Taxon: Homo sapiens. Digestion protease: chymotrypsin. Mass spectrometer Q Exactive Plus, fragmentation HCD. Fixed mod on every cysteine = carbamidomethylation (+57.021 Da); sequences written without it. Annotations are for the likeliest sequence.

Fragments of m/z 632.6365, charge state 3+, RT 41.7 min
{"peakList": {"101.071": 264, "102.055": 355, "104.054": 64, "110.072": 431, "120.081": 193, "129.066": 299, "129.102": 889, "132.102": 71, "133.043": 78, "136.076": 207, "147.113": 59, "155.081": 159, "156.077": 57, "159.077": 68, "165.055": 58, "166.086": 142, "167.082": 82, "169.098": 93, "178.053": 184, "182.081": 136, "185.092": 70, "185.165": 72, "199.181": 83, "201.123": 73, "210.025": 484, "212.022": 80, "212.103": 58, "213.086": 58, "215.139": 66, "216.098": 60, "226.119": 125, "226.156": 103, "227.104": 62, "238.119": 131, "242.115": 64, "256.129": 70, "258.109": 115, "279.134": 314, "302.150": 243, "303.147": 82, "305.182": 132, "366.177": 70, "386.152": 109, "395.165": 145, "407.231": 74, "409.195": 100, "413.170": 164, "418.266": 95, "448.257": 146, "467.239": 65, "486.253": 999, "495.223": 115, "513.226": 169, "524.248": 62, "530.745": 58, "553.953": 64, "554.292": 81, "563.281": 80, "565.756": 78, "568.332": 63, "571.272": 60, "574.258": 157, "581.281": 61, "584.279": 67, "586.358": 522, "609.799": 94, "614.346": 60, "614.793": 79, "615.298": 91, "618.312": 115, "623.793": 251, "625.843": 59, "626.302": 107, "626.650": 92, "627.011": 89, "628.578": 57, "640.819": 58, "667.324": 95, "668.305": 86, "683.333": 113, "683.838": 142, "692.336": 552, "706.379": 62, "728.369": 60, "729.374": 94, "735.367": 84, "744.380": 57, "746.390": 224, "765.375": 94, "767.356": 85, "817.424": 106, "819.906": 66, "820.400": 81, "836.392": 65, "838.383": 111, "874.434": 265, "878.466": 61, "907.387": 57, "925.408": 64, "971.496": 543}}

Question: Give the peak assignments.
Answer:
ion	m/z
a2	101.071
imm(E)	102.055
b2	129.066
y1-H2O	129.102
imm(C(cam))	133.043
y1	147.113
y4-NH3 2+	201.123
internal PGG	212.103
internal APG	226.119
internal PSA-H2O	238.119
internal GSP	242.115
internal PSA	256.129
b3	258.109
y3	305.182
internal PGAC	386.152
y4	418.266
y10 2+	486.253
b6-H2O	495.223
b6	513.226
y6	586.358
y14 2+	615.298
y16-H2O 2+	683.333
y16-H2O 2+ M+1	683.838
y16 2+	692.336
y7-H2O	728.369
y7	746.390
y8	817.424
y19 2+	819.906
y19 2+ M+1	820.400
b11	838.383
y9	874.434
b12-H2O	907.387
b12	925.408
y10	971.496

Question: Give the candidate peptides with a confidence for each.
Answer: GAEPSAPGGGGSPGACPALGTK [confident]

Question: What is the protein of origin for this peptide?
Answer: Reticulon-3 (RTN3, O95197), residues 19 to 40.

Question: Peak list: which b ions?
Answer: b2, b3, b6, b11 and b12.

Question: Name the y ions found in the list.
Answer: y1, y3, y4, y6, y7, y8, y9, y10, y14, y16 and y19.